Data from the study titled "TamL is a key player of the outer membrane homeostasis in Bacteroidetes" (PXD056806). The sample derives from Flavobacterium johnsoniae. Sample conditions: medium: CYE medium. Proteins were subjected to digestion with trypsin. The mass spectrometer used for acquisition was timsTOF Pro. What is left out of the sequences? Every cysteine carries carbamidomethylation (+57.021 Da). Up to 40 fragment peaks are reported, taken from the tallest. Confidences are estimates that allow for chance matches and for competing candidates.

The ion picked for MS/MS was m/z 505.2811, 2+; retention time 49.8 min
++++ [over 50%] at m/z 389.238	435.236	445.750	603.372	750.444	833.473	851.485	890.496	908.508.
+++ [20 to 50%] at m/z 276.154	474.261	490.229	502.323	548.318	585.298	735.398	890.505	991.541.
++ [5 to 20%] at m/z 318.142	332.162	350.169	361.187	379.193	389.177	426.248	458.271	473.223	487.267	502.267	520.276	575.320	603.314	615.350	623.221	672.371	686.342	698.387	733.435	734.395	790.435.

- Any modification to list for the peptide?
  No, none to report.

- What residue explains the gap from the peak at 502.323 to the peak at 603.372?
  Spacing 101.049 -> threonine (T), residue mass 101.048.

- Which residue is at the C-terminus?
  K, that is, lysine.

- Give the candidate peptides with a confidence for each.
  {"TGTFTLIEK": 0.99}

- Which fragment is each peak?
  y2	276.154
y3	389.238
y4	502.323
y5	603.372
y6	750.444
y7	851.485
y7++	426.248
y8	908.508
b7	734.395
y7-H2O	833.473
y8-H2O	890.496
y8-H2O++	445.750
b4-H2O	389.177
b5-H2O	490.229
b6-H2O	603.314
internal-TFT-H2O	332.162
internal-TFT	350.169

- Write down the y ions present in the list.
  y2, y3, y4, y5, y6, y7 and y8.

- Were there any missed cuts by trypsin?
  None.